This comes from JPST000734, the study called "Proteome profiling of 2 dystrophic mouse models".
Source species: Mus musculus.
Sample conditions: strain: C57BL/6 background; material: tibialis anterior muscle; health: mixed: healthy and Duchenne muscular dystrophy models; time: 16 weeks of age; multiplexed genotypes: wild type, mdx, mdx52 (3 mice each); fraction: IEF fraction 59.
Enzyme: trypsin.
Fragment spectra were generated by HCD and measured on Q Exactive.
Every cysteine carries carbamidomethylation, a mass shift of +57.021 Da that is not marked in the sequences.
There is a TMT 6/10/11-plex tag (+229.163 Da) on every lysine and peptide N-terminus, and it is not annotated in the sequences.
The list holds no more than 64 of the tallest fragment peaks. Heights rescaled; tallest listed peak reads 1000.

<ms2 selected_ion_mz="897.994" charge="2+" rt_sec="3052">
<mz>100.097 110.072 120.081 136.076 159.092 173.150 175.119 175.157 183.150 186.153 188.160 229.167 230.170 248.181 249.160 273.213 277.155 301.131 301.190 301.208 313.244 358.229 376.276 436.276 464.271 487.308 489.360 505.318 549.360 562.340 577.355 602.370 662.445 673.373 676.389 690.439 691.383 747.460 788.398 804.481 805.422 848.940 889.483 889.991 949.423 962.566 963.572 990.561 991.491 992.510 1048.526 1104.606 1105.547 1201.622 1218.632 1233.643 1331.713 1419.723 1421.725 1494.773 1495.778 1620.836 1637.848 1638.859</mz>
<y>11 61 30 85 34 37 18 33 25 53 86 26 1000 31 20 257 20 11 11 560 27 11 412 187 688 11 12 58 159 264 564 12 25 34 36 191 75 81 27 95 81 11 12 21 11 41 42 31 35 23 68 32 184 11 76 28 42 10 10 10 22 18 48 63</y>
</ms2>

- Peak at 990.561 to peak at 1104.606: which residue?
  The match is asparagine (N): gap 114.045, residue mass 114.043.

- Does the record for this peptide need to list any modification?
  No, none.

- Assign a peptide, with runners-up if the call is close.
    AYLLGGWNEGEK (0.99)

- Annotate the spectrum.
  376.28 y(1); 505.32 y(2); 562.34 y(3); 691.38 y(4); 805.42 y(5); 1048.53 y(7); 1105.55 y(8); 1218.63 y(9); 1331.71 y(10); 1494.77 y(11); 301.21 b(1); 464.27 b(2); 577.36 b(3); 690.44 b(4); 747.46 b(5); 804.48 b(6); 990.56 b(7); 1104.61 b(8); 1233.64 b(9); 1419.72 b(11); 487.31 y(2)-H2O; 673.37 y(4)-H2O; 788.40 y(5)-NH3; 273.21 a(1); 436.28 a(2); 549.36 a(3); 662.45 a(4); 962.57 a(7); 889.48 prec-NH3^2; 249.16 internal YL-CO; 277.16 internal YL; 301.13 internal WN; 136.08 immonium Y; 159.09 immonium W; 230.17 intact tag; 889.99 prec-NH3^2 iso1; 963.57 a(7) iso1